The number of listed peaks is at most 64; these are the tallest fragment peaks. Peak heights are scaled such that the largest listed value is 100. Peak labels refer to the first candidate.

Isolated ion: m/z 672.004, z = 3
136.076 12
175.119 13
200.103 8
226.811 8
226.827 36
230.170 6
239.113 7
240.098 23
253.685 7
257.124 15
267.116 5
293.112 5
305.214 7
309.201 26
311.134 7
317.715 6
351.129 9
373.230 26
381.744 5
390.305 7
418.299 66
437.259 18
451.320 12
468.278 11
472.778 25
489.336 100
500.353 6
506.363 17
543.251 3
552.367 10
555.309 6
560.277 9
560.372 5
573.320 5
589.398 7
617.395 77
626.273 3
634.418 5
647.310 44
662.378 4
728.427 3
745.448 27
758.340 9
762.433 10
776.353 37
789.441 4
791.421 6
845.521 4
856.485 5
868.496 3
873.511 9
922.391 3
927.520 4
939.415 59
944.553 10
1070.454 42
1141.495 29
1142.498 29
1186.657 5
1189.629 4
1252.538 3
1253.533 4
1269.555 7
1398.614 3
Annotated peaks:
489.336,b2
617.395,b3
418.299,b1
939.415,y7
647.310,y5
1070.454,y8
776.353,y6
1142.498,y9 isotope
1141.495,y9
745.448,b4
257.124,int QQ
175.119,y1
136.076,imm Y
944.553,b6
758.340,y6-18
873.511,b5
560.277,y4
200.103,int AQ
589.398,a3
390.305,a1
305.214,tag ion
1269.555,y10
293.112,int YE
856.485,b5-17
927.520,b6-17
845.521,a5
543.251,y4-17
922.391,y7-17
728.427,b4-17
626.273,y10-18^2+
Interpretation: (+304.21)-LAQQQAMYESQQER
Est. probability: 99%
Also possible: n/a
Modified residues: a TMTpro tag on the N-terminus | Elemental formula: C78[13C]7H137N23[15N]2O29S | Matched intensity: 66% | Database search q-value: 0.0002 | Observed mass: 2012.990 Da | Order not fixed by the main ion series: Q11-E13

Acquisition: Proteins were proteolysed with trypsin. Spectra were acquired on Orbitrap Fusion Lumos.